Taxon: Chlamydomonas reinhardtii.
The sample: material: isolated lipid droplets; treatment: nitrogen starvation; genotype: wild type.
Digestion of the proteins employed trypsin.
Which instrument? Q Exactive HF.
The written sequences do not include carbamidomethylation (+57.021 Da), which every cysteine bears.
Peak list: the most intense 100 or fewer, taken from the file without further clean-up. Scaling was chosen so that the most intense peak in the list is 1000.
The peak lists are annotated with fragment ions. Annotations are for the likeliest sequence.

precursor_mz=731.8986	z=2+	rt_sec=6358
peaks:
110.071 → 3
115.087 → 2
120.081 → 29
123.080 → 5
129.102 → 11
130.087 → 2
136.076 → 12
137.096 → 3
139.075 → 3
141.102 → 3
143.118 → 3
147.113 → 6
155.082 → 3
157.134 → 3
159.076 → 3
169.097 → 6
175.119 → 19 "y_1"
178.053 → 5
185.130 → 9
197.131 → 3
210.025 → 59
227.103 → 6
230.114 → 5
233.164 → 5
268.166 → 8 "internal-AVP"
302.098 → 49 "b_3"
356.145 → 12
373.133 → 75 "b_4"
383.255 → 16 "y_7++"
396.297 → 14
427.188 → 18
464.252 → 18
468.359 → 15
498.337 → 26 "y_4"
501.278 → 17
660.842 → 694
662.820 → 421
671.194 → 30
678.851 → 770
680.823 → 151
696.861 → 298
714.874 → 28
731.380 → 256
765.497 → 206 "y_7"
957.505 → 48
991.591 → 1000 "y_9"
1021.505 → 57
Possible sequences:
#1 DGEAVPEPAVPLLR, good, 90%
PTMs: none
Molecular formula: C65H107N17O21
Theoretical neutral mass: 1461.7827 Da
Precursor mass error: -0.1 ppm
Matched intensity: 32%
Cleavages seen: 6 of 13
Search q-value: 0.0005
Protein: Uncharacterized protein (CHLRE_03g183400v5, A8JH83)